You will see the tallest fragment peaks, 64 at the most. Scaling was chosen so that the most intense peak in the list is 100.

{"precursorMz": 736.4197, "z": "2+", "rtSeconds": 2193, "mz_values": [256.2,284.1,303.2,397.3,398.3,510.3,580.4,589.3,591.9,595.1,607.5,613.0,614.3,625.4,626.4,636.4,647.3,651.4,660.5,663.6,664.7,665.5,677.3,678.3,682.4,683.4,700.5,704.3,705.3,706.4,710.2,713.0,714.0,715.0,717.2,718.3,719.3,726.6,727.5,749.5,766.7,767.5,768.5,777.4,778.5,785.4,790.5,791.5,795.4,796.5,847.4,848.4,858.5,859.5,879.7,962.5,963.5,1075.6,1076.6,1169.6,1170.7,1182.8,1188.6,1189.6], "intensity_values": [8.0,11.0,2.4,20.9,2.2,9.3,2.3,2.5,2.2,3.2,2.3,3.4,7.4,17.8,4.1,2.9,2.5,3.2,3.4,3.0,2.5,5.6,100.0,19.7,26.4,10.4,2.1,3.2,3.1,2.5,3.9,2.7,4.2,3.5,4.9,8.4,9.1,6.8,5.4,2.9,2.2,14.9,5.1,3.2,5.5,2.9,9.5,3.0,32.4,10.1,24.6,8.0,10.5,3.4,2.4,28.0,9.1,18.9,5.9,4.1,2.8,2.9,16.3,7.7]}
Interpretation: [Carbamidomethyl]-ILLLDGLPNYQR
ID confidence: 0.85
Runners-up: none close
Mass error: +3.7 ppm
Matched intensity: 76%
From protein: Bacterioferritin BfrA (bfr, P9WPQ9)
Species: Mycobacterium tuberculosis
Measured neutral mass: 1470.825 Da
Labelled peaks:
| m/z | ion |
|---|---|
| 256.2 | a(2) |
| 284.1 | b(2) |
| 303.2 | y(2) |
| 397.3 | b(3) |
| 398.3 | b(3) isotope |
| 510.3 | b(4) |
| 580.4 | y(4) |
| 607.5 | b(5)-18 |
| 625.4 | b(5) |
| 626.4 | b(5) isotope |
| 651.4 | y(11)(2+) |
| 677.3 | y(5) |
| 678.3 | y(5) isotope |
| 682.4 | b(6) |
| 683.4 | b(6) isotope |
| 767.5 | a(7) |
| 777.4 | b(7)-18 |
| 790.5 | y(6) |
| 791.5 | y(6) isotope |
| 795.4 | b(7) |
| 796.5 | b(7) isotope |
| 847.4 | y(7) |
| 848.4 | y(7) isotope |
| 962.5 | y(8) |
| 963.5 | y(8) isotope |
| 1075.6 | y(9) |
| 1076.6 | y(9) isotope |
| 1169.6 | b(10) |
| 1188.6 | y(10) |
| 1189.6 | y(10) isotope |

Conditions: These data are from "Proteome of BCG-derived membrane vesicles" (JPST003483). The sample was prepared from Mycobacterium tuberculosis variant bovis BCG. Conditions of this sample: strain: BCG; material: membrane vesicles; extract: SDS-PAGE in-gel tryptic digest. Digestion: trypsin. The measurements were made on LTQ Orbitrap Velos Pro. The fragment scans are low resolution (about ±0.5 m/z).